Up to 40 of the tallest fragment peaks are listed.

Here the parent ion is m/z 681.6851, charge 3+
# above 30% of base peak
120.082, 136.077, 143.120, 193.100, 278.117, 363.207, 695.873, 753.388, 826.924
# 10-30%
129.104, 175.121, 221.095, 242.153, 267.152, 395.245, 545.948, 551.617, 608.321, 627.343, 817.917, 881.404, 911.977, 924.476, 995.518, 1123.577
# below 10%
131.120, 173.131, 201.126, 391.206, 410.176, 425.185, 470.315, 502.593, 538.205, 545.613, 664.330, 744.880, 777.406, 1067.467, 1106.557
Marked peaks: 175.12 [y1 +R] | 470.32 [y4 +PVV] | 395.25 [y6++ +YR] | 627.34 [y10++] | 695.87 [y11++ +H] | 753.39 [y12++ +N[Deamidated]] | 826.92 [y13++ +F] | 911.98 [y15++ +GI] | 608.32 [y15+++] | 221.10 [b2 +GY] | 278.12 [b3 +G] | 391.21 [b4 +I] | 744.88 [y12-NH3++] | 817.92 [y13-H2O++] | 193.10 [a2] | 363.21 [a4] | 120.08 [imm(F)] | 136.08 [imm(Y)]
Ranked matches:
  GYGIFN[Deamidated]HTYAEYRPVVR	secure
Precursor error: +15.9 ppm | Bonds covered: 9 of 16 | Stretches of unproven order: G1-Y2, T8-E11, Y12-R13, P14-V16

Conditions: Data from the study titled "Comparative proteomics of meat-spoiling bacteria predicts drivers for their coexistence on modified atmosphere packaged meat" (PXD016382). Experimental condition: material: bacterial cells; medium: meat simulation medium; time: exponential growth phase. Protein cleavage by trypsin. MS/MS on Q Exactive HF-X, fragmentation by HCD.